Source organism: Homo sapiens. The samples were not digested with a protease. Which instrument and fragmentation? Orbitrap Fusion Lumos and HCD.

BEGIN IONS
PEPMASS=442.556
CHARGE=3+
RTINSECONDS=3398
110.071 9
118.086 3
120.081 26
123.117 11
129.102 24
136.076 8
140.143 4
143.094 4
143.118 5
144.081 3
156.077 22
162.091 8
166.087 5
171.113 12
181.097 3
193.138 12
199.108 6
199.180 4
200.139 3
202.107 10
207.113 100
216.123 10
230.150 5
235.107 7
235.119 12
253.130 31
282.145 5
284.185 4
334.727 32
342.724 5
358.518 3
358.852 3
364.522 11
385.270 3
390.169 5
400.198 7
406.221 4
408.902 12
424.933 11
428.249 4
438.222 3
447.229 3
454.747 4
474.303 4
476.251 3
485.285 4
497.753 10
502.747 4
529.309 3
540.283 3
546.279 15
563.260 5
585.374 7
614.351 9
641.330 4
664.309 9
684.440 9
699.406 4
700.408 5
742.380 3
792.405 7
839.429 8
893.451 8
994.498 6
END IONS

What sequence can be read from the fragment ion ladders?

At charge 3+, a precursor m/z of 442.556 gives a neutral mass of 1324.646 Da.

y series (read from the C-terminus; start 19.018, water plus a proton):
y1 156.077: +137.059 = H
y2 253.130: +97.053 = P
y3 400.198: +147.068 = F
y4 563.260: +163.062 = Y
y5 664.309: +101.049 = T
y6 792.405: +128.096 = K
y7 893.451: +101.046 = T
y8 994.498: +101.047 = T
How far from the last y ion to MH+? 331.16 = a gap, not read here

Putting the steps together: <gap 331.16>TTKTYFPH. This is not a full sequence.

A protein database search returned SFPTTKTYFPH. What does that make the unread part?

331.16 = SFP (calculated 331.153)
Peptide mass: 1324.645 Da (calculated).

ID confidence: almost certain
Assignments: 110.071: immonium H | 120.081: immonium F | 136.076: immonium Y | 156.077: y1 | 171.113: internal PT-CO | 181.097: internal PT-H2O | 199.108: internal PT | 207.113: a2 | 230.150: internal TK | 235.107: b2 | 235.119: y2-H2O | 253.130: y2 | 364.522: y9+++ | 400.198: y3 | 428.249: internal PTTK | 438.222: y7-H2O++ | 447.229: y7++ | 497.753: y8++ | 540.283: internal KTYF | 546.279: y9++ | 563.260: y4 | 664.309: y5 | 792.405: y6 | 893.451: y7 | 994.498: y8